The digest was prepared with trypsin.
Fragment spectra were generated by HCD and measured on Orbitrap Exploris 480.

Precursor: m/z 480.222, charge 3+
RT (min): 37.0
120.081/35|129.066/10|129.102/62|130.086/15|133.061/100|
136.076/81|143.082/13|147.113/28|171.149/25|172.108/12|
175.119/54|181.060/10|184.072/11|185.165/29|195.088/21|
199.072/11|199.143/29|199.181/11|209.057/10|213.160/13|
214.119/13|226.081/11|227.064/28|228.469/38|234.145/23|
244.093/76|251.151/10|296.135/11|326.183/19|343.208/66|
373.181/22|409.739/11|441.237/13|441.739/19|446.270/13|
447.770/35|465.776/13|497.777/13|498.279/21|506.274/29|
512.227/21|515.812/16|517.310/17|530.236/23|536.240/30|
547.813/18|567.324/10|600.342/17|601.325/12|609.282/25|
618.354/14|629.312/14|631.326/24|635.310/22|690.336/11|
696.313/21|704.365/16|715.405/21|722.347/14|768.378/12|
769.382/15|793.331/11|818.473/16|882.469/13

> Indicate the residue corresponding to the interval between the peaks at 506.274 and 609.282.
Delta = 103.008; match: cysteine (C) (residue mass 103.009).

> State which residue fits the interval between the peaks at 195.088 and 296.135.
Gap: 101.047 | Match: threonine (T) | Residue mass: 101.048

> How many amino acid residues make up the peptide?
It contains 13 residues.

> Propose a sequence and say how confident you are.
#1 GHTSFVNSCYPAR, 99%

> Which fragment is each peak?
120.081: F immonium; 136.076: Y immonium; 172.108: y3^2+; 175.119: y1; 195.088: b2; 296.135: b3; 326.183: y3-17; 343.208: y3; 506.274: y4; 512.227: b5-18; 530.236: b5; 609.282: y5; 696.313: y6; 793.331: y7-17

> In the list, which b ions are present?
b2, b3 and b5.

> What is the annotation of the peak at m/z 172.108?
The ion y3^2+ accounts for m/z 172.108: the last 3 residues (PAR), charge 2+.

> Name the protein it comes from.
U5 small nuclear ribonucleoprotein 40 kDa protein (SNRNP40, Q96DI7), residues 149 to 161.

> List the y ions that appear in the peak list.
y1, y3, y4, y5 and y6.